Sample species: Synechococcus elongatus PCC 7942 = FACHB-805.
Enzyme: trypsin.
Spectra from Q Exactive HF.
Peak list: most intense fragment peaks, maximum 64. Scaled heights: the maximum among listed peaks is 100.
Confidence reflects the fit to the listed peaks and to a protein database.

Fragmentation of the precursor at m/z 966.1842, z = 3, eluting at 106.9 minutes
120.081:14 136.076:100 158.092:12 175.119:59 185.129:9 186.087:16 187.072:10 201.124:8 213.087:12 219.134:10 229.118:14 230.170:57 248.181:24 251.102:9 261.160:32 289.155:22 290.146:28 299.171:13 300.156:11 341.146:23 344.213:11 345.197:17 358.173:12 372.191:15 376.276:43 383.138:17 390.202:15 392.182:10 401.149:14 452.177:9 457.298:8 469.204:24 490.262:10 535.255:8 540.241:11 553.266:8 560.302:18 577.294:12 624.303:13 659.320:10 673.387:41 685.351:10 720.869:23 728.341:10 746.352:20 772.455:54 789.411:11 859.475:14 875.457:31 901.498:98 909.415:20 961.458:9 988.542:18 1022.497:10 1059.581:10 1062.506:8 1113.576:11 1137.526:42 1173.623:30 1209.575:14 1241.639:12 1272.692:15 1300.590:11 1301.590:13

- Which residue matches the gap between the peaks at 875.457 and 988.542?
  For a gap of 113.085, the match is leucine or isoleucine (L/I), with residue mass 113.084.

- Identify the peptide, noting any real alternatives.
  [TMT6plex]-SGWLVEPDQQAALVNAIGQLSSLDR (very strong, 99%)

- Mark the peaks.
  {"y1-NH3": 158.092, "y1": 175.119, "intact tag": 230.170, "y2": 290.146, "int(NAI)": 299.171, "int(PDQ)": 341.146, "int(PDQQ)": 469.204, "y4": 490.262, "int(PDQQA)": 540.241, "b3": 560.302, "y5": 577.294, "b4": 673.387, "b5": 772.455, "y8": 875.457, "b6": 901.498, "y9": 988.542, "y10": 1059.581, "b8": 1113.576, "y11": 1173.623, "b9": 1241.639, "y12": 1272.692}

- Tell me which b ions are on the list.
  b3, b4, b5, b6, b8 and b9.